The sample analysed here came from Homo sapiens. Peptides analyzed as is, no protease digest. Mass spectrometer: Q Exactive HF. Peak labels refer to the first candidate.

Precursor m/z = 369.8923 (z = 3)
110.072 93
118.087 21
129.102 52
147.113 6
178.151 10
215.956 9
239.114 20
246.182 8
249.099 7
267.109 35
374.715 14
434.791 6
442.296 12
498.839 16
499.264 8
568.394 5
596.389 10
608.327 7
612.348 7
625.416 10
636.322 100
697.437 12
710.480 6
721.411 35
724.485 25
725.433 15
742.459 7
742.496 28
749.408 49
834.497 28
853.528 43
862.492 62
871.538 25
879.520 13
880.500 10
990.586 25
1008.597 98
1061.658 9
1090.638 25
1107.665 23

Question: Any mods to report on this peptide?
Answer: None to report.

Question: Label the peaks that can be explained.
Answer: 118.087 (y1 +V) | 246.182 (y2 +K) | 742.496 (y6) | 267.109 (b2 +HE) | 636.322 (b5 +VNR) | 749.408 (b6 +I) | 862.492 (b7 +L) | 990.586 (b8 +K) | 249.099 (b2-18) | 239.114 (a2) | 608.327 (a5) | 721.411 (a6) | 834.497 (a7) | 1107.665 (precursor) | 499.264 (EVNR internal) | 110.072 (immonium H)

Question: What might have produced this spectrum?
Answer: HEVNRILKV
How sure: high

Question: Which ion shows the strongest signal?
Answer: The peak at m/z 636.322 is assigned to b5, which represents the first 5 residues (HEVNR), charge 1+.

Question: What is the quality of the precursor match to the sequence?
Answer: We calculate m/z 369.8926, so the error is -0.9 ppm.